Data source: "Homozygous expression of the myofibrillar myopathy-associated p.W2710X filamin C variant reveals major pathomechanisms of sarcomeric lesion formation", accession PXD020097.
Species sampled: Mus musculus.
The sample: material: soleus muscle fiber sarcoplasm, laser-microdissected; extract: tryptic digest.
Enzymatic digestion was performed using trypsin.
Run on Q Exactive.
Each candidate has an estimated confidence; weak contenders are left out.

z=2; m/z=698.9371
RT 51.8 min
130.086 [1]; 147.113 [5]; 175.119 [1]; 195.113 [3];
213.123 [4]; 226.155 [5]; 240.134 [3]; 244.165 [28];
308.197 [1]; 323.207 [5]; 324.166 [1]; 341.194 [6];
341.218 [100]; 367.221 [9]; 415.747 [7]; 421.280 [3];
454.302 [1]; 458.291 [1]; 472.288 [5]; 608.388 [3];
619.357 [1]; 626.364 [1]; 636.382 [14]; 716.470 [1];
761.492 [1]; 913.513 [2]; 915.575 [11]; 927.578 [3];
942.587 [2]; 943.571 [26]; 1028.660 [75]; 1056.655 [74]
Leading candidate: PSRPVVPPLIPPK (confidence 0.99)
Modified residues: none
Error: -0.4 ppm
Matched intensity: 96%
Backbone bonds with an ion: 8 of 12
Measured neutral mass: 1395.860 Da
Order taken from the database: P1-R3, P4-V6
Annotated peaks:
y1 +K 147.113
y2 +P 244.165
y3 +P 341.218
y4 +I 454.302
y7 +PPL 761.492
b3 +PSR 341.194
b6 +PVV 636.382
b7(2+) +P 367.221
b8(2+) +P 415.747
b9 +L 943.571
b9(2+) 472.288
b10 +I 1056.655
y1-NH3 130.086
y2-H2O 226.155
y3-H2O 323.207
b3-NH3 324.166
b6-NH3 619.357
a6 608.388
a9 915.575
a10 1028.660
internal PP 195.113
internal PPL 308.197
internal PPLI 421.280